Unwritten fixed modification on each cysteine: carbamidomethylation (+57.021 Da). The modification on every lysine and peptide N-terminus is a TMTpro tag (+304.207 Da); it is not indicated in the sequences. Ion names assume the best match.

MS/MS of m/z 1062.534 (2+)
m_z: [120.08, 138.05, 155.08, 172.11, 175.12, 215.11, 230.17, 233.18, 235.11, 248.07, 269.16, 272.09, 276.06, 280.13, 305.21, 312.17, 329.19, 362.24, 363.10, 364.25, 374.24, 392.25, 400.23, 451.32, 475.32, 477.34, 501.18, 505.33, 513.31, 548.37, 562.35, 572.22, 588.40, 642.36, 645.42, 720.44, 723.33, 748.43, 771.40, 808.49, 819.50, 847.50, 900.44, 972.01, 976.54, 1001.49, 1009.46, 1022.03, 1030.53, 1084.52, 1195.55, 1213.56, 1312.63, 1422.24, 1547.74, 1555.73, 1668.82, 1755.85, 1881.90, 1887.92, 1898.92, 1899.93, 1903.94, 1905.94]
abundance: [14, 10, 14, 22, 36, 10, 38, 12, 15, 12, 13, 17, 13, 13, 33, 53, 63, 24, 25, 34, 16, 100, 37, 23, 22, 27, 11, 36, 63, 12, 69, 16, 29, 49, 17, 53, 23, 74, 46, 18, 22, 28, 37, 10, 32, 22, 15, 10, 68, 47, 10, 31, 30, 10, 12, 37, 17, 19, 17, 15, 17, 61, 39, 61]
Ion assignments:
b1 392.25
b4 748.43
b3 562.35
p-64^2 1030.53
y5 513.31
y3 329.19
a4 720.44
y3-17 312.17
y6 642.36
y10-64 1084.52
y7 771.40
y8 900.44
y4 400.23
y14-64 1555.73
y1 175.12
b2 505.33
a1 364.25
whole tag 305.21
b6 976.54
y11-64 1213.56
y12-64 1312.63
b5 847.50
a2 477.34
a5 819.50
y9 1001.49
y15-64 1668.82
internal-PG 155.08
y2-17 215.11
Assignment: SLGWVEM[Oxidation]TEEELAPGR, probability 99%
Molecular formula: C86[13C]7H147N21[15N]2O31S
Intensity explained: 62%
Cleavages seen: 14 of 15
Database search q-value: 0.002
Organism: Rattus norvegicus
Residues whose order the peaks leave open: P14-G15

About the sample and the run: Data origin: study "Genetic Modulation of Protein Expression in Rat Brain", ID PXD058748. The sample material stems from Rattus norvegicus. Experimental condition: material: whole brain. The proteins had been digested by trypsin. Measured on Orbitrap Fusion (HCD).